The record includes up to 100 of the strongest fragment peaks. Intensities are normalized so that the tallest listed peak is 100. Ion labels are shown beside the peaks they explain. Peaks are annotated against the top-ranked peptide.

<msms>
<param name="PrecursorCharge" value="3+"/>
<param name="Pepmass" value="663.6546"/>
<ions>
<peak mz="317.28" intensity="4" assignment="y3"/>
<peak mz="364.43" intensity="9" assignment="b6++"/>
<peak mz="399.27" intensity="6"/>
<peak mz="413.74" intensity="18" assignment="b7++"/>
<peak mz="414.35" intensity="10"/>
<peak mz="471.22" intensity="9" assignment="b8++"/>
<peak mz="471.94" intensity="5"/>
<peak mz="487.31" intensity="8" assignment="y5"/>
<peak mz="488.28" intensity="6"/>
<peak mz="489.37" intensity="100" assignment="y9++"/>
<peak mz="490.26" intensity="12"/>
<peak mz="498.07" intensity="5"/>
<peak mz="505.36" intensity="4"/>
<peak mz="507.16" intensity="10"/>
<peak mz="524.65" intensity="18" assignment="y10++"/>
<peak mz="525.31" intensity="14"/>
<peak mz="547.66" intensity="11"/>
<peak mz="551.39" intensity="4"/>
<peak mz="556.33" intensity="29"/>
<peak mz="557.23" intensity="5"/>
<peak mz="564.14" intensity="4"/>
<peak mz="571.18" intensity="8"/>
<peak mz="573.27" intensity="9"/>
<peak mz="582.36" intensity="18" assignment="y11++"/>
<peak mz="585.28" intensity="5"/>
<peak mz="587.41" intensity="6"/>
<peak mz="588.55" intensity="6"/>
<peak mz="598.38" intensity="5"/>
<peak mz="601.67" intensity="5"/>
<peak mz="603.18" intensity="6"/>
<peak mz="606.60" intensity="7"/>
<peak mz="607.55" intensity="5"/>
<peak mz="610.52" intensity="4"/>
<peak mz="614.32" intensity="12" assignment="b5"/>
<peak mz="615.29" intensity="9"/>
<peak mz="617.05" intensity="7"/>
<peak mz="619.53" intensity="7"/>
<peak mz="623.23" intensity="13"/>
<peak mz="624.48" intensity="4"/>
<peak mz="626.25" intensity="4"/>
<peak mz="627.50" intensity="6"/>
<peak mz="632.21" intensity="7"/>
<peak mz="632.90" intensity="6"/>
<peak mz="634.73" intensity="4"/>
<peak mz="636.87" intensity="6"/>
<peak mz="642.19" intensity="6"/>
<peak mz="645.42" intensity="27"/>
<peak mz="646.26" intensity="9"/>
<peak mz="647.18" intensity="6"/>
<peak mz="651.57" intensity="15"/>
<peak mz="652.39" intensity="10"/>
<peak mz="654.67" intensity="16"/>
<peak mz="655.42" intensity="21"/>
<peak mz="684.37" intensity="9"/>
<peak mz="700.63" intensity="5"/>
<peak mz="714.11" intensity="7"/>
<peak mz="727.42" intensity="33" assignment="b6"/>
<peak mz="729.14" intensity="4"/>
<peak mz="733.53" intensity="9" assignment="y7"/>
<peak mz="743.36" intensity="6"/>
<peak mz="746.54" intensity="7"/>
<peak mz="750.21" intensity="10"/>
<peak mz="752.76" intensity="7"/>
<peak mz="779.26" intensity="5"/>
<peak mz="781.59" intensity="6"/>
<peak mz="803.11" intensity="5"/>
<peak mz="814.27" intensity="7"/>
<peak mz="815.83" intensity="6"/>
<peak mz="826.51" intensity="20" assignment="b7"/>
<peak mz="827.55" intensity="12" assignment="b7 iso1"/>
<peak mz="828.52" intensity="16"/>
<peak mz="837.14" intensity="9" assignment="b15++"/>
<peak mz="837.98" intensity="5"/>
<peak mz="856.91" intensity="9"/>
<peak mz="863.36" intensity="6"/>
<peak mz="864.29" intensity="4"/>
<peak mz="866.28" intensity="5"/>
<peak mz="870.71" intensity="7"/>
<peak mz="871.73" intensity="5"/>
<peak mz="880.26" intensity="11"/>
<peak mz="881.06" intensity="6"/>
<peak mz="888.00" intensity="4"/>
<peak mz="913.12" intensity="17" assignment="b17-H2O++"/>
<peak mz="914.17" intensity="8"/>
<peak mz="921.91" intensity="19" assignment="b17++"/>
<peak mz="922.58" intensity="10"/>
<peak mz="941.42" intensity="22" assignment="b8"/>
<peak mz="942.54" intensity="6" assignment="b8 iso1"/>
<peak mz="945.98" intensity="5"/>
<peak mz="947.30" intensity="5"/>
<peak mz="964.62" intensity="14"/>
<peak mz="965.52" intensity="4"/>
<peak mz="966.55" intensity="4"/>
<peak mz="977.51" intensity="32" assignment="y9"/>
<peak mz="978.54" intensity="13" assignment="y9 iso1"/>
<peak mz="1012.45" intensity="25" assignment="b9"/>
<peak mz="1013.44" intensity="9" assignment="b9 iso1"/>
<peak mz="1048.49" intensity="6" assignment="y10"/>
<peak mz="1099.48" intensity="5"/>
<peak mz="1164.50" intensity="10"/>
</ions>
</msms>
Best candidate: HSM[Oxidation]ELLVDAPM[Oxidation]DMGLGIK (likely, 65%); or HSM[Oxidation]ELLVDAPMDM[Oxidation]GLGIK (long shot, 35%)
These differ only in where the modification sits.
Measured neutral mass: 1987.942 Da

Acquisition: Species listed for the study: Bathymodiolus thermophilus and Bathymodiolus azoricus. Conditions of this sample: material: gill tissue. The digestion used trypsin. The fragment scans are low resolution (about ±0.5 m/z).